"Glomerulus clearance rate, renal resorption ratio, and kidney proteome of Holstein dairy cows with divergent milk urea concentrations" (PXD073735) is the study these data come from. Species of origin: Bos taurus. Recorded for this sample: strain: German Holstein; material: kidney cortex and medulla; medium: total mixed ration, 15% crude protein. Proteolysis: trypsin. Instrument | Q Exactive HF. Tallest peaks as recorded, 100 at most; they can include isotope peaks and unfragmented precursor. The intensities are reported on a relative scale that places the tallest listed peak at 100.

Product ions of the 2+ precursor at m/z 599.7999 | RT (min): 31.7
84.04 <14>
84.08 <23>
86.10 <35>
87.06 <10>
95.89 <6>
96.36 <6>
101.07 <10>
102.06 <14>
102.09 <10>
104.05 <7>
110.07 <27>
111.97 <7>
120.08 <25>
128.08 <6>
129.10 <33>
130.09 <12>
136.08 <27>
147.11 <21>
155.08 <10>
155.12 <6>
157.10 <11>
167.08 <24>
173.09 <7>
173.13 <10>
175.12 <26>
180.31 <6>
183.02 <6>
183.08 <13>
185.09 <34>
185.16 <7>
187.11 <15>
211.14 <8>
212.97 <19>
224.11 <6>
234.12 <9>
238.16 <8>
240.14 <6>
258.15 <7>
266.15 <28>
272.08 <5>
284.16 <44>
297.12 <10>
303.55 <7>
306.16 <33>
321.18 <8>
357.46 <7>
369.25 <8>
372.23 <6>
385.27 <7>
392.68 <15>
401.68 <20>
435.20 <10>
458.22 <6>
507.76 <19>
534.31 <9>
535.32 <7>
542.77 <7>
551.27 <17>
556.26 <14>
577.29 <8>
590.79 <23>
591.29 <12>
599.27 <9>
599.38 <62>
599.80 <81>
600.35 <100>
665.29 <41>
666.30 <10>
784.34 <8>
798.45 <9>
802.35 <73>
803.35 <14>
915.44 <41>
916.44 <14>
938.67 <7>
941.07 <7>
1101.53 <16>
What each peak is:
m/z 175.12: y1
m/z 306.16: y2
m/z 435.20: y3
m/z 665.29: y5
m/z 802.35: y6
m/z 401.68: y6^2
m/z 915.44: y7
m/z 458.22: y7^2
m/z 507.76: y8^2
m/z 1101.53: y9
m/z 551.27: y9^2
m/z 185.09: b2
m/z 284.16: b3
m/z 534.31: b5
m/z 784.34: y6-H2O
m/z 392.68: y6-H2O^2
m/z 167.08: b2-H2O
m/z 266.15: b3-H2O
m/z 157.10: a2
m/z 590.79: prec-H2O^2
m/z 591.29: prec-NH3^2
m/z 599.80: prec^2
m/z 187.11: int. SV
m/z 84.04: imm. E-H2O
m/z 86.10: imm. L/I
m/z 102.06: imm. E
m/z 104.05: imm. M
m/z 110.07: imm. H
m/z 666.30: y5 iso1
m/z 916.44: y7 iso1
Putative IDs:
* PSVLHTEEMR	99%
Mods: none
Monoisotopic mass: 1197.5812 Da
Matched intensity: 54%
Protein match: Heat shock 70kD protein binding protein (ST13, A7E3S8)
Protein positions: 20-29
Precursor neutral mass: 1197.585 Da
Residues whose order the peaks leave open: T6-E7